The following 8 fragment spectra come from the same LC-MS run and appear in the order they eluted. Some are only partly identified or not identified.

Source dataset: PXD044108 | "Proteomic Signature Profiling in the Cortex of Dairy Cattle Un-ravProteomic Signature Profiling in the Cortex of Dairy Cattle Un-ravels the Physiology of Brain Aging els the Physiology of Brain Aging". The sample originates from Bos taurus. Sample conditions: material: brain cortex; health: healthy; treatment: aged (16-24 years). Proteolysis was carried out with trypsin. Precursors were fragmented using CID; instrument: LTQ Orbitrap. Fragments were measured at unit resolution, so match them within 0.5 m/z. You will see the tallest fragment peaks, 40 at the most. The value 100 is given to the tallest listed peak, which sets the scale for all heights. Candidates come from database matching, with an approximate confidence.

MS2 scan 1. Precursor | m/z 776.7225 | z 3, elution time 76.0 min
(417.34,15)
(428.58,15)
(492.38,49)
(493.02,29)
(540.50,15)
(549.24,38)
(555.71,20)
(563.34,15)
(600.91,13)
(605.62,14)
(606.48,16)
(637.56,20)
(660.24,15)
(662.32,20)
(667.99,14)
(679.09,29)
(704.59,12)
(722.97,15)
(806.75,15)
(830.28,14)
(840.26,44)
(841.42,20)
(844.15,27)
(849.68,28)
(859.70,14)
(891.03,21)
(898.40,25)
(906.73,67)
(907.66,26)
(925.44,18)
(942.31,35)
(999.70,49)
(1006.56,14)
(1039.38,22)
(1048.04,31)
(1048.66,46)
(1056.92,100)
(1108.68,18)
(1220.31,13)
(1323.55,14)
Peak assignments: 417.34 (y3), 493.02 (y8^2+), 549.24 (y9^2+), 662.32 (y11^2+), 806.75 (y13^2+), 942.31 (y16^2+), 999.70 (y17^2+), 1056.92 (y18^2+), 1048.04 (y18-18^2+), 906.73 (b16^2+ or y15^2+)
Call: NTNDANSC(cam)QIIIPQN(deam)QVNRK, probability 25% / NTNDANSC(cam)QIIIPQNQVN(deam)RK, probability 15% / NTNDANSC(cam)QIIIPQ(deam)NQVNRK, probability 15% / NTNDANSC(cam)QIIIPQNQ(deam)VNRK, probability 15% / none of these, probability 30%
Localization is not certain.

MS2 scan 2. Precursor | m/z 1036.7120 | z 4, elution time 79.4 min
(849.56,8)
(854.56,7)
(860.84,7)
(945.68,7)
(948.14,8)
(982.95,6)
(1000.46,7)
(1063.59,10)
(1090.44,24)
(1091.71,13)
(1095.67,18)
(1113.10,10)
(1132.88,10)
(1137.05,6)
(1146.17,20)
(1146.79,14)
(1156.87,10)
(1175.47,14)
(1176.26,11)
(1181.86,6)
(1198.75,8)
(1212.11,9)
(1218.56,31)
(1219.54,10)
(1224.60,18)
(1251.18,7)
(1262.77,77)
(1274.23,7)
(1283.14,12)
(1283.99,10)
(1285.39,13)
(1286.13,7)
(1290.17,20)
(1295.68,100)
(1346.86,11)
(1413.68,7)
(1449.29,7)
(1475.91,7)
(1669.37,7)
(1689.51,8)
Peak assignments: 1090.44 (y20^2+), 1218.56 (y22^2+), 1346.86 (y24^2+), 1475.91 (y26^2+), 1295.68 (y34^3+), 854.56 (b14^2+), 1181.86 (b20^2+), 1113.10 (b28^3+), 1175.47 (b10-18 or y31-18^3+)
Call: MQVDQEEPHVEEQQQQTPAENRVESEEMETSQAGSK picked at isotope +1, probability 50% / MQ(deam)VDQEEPHVEEQQQQTPAENRVESEEMETSQAGSK, probability 10% / MQVDQ(deam)EEPHVEEQQQQTPAENRVESEEMETSQAGSK, probability 10% / MQVDQEEPHVEEQQ(deam)QQTPAENRVESEEMETSQAGSK, probability 5% / none of these, probability 25%

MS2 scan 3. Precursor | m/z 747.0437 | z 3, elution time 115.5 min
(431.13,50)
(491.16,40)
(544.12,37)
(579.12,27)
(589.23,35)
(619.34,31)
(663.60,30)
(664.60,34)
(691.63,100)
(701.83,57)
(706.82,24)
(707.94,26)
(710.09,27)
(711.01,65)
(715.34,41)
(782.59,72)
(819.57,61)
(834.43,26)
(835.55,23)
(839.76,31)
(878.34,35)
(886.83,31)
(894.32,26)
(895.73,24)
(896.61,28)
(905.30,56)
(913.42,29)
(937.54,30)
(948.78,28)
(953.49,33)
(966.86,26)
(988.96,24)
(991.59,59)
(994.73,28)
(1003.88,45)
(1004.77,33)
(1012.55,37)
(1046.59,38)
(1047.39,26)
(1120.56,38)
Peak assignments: 491.16 (y4), 619.34 (y5), 896.61 (y7), 953.49 (y8), 948.78 (y17^2+), 1046.59 (b19^2+), 878.34 (y7-18), 994.73 (b9-18), 782.59 (b7 or y6), 1012.55 (b9 or y18^2+)
Call: TLQIVQVTEADSGNYQC(cam)IAK picked at isotope +1, probability 90%
Modifications: carbamidomethylation on C17 | Matched intensity: 24%

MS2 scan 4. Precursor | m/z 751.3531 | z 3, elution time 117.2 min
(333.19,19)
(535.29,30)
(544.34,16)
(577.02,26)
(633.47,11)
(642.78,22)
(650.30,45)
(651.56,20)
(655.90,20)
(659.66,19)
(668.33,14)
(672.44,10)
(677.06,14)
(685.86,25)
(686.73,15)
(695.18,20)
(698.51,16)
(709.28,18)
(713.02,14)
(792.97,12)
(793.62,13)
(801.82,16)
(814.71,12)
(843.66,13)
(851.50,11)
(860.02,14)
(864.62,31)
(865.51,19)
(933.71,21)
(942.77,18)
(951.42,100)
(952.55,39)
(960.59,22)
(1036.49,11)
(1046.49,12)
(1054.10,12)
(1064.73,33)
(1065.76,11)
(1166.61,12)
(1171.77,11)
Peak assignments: 333.19 (y2), 535.29 (y4), 650.30 (y5), 864.62 (y7), 951.42 (y8), 1064.73 (y9), 709.28 (b6), 851.50 (b8), 651.56 (b12^2+), 695.18 (b13^2+), 801.82 (b15^2+), 960.59 (b18^2+), 1046.49 (y9-18), 685.86 (b13-18^2+), 792.97 (b15-18^2+), 642.78 (b12-17^2+ or b12-18^2+), 865.51 (y7 iso1), 952.55 (y8 iso1), 1065.76 (y9 iso1)
Call: QSN(deam)SKYAASSYLSLTDSDWK, probability 60% / Q(deam)SNSKYAASSYLSLTDSDWK, probability 25% / none of these, probability 15%
Localization is not certain.

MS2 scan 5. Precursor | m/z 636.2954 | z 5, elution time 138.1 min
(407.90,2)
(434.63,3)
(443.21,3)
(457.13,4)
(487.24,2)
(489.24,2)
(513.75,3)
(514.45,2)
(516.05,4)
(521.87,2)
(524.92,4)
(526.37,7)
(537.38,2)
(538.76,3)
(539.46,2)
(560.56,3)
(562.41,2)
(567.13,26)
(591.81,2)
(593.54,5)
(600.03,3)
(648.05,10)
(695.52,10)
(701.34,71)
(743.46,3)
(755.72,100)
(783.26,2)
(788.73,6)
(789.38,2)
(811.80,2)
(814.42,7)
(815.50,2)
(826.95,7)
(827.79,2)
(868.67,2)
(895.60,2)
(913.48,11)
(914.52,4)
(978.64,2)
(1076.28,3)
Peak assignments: 600.03 (y11^2+), 648.05 (y17^3+), 701.34 (y18^3+), 755.72 (y19^3+), 814.42 (b7), 407.90 (b7^2+), 913.48 (b8), 815.50 (b7 iso1), 914.52 (b8 iso1)
Call: APHETYDVYC(cam)YVDHLDGDVFHITAPNK picked at isotope +1, probability 75% / APHETYDVYC(cam)YVDHLDGDVFHITAPN(deam)K, probability 10%
Either deamidation, or the instrument picked a heavier isotope.

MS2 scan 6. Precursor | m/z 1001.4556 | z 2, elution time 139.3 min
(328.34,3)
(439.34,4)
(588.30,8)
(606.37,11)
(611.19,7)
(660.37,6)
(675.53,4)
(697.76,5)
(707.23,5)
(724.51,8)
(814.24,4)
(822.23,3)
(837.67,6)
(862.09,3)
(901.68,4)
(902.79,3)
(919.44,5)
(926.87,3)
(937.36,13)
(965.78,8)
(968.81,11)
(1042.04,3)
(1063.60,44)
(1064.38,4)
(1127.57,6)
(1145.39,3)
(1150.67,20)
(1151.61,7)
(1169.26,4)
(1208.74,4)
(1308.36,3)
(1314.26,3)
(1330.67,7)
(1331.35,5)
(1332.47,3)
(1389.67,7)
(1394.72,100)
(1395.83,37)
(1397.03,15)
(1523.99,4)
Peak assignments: 611.19 (y5), 724.51 (y6), 837.67 (y7), 1063.60 (y9), 1150.67 (y10), 1394.72 (y12), 1523.99 (y13), 606.37 (b5), 937.36 (b8), 1389.67 (b12), 588.30 (b5-18), 919.44 (b8-18), 1145.39 (b10-18), 675.53 (a6), 1151.61 (y10 iso1), 1395.83 (y12 iso1)
Call: MEDTEPFSPELLSAM(ox)MR picked at isotope +2, probability 50% / MEDTEPFSPELLSAMM(ox)R picked at isotope +2, probability 40%
Localization is not certain.

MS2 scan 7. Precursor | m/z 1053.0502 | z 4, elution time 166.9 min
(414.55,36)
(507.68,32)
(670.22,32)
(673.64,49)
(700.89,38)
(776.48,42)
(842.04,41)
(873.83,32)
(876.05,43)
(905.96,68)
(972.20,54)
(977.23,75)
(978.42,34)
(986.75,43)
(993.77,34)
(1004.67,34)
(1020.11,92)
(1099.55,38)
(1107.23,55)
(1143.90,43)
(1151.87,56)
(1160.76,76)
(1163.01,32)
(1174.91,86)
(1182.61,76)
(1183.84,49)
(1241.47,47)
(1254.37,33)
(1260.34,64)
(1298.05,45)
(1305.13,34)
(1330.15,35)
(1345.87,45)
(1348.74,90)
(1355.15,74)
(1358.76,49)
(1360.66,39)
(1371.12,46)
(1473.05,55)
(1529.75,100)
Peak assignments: 776.48 (y7), 1004.67 (y9), 1260.34 (y22^2+), 1345.87 (b13), 673.64 (b13^2+), 1473.05 (b28^2+), 1529.75 (b29^2+)
Call: AVDHINTTIAPVLISSGLSVVEQEKLDNLM(ox)LDLDGTENK picked at isotope +1, probability 45% / AVDHINTTIAPVLISSGLSVVEQ(deam)EKLDNLM(ox)LDLDGTENK, probability 5% / none of these, probability 50%
Either deamidation, or the instrument picked a heavier isotope.

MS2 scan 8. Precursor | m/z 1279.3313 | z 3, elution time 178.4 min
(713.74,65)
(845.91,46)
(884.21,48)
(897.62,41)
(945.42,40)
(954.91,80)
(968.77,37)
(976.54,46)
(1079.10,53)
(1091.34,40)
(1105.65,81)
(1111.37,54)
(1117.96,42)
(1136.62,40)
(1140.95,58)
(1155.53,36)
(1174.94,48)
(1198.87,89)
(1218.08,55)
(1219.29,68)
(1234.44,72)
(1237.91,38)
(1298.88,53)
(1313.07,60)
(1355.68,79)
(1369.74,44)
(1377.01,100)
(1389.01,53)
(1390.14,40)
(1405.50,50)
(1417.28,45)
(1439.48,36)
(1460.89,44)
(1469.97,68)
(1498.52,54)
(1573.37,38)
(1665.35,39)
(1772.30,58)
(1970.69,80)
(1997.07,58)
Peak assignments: 1105.65 (y10), 1389.01 (y13), 1155.53 (y21^2+), 1198.87 (y22^2+), 1234.44 (y23^2+), 1313.07 (y25^2+), 1369.74 (y26^2+), 1405.50 (y27^2+), 1469.97 (y28^2+), 1136.62 (y32^3+), 1174.94 (y33^3+), 897.62 (b8), 1390.14 (y13 iso1)
Call: VTLDPELEEALASASDTELYDLAAVLGVHNLLNNPK picked at isotope +1, probability 65% / none of these, probability 35%